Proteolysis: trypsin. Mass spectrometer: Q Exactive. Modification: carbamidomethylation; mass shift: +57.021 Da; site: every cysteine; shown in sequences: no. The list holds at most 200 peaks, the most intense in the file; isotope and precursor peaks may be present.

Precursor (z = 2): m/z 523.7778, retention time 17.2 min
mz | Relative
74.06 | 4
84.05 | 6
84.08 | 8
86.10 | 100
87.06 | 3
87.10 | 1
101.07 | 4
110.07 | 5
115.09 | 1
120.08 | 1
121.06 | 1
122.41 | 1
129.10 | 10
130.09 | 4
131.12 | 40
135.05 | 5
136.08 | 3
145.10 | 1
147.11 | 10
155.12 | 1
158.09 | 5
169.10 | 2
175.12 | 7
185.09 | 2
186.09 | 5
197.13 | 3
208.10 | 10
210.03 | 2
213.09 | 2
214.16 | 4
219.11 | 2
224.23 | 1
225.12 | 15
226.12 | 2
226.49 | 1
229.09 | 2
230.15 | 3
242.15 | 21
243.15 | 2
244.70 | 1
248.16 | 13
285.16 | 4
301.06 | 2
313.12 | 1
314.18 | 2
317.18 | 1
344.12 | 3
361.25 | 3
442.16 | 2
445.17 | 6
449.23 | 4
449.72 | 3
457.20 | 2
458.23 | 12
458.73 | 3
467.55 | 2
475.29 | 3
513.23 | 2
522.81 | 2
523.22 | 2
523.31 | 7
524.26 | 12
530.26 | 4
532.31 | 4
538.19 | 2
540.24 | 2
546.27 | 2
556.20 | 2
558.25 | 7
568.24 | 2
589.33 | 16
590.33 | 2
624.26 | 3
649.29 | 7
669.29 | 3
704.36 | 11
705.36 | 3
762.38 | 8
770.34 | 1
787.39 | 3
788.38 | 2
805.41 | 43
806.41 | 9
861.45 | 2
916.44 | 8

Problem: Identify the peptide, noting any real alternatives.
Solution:
#1 LQTDGGNITK (confidence 0.99)

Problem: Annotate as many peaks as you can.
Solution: 147.11 -> y1, 248.16 -> y2, 361.25 -> y3, 475.29 -> y4, 532.31 -> y5, 589.33 -> y6, 704.36 -> y7, 805.41 -> y8, 242.15 -> b2, 129.10 -> y1-H2O, 130.09 -> y1-NH3, 230.15 -> y2-H2O, 788.38 -> y8-NH3, 916.44 -> y9-NH3, 225.12 -> b2-NH3, 669.29 -> b7-NH3, 214.16 -> a2, 229.09 -> int. GGN, 285.16 -> int. GNI, 344.12 -> int. DGGN, 74.06 -> immonium T, 84.05 -> immonium Q-NH3, 84.08 -> immonium K-NH3, 86.10 -> immonium L/I, 87.06 -> immonium N, 101.07 -> immonium Q, 87.10 -> immonium L/I M+1, 243.15 -> b2 M+1, 590.33 -> y6 M+1, 705.36 -> y7 M+1, 806.41 -> y8 M+1

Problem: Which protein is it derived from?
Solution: C2H2-type domain-containing protein (FUG_LOCUS34916, A0A2H3G0H1, Gibberella zeae), residues 249 to 258.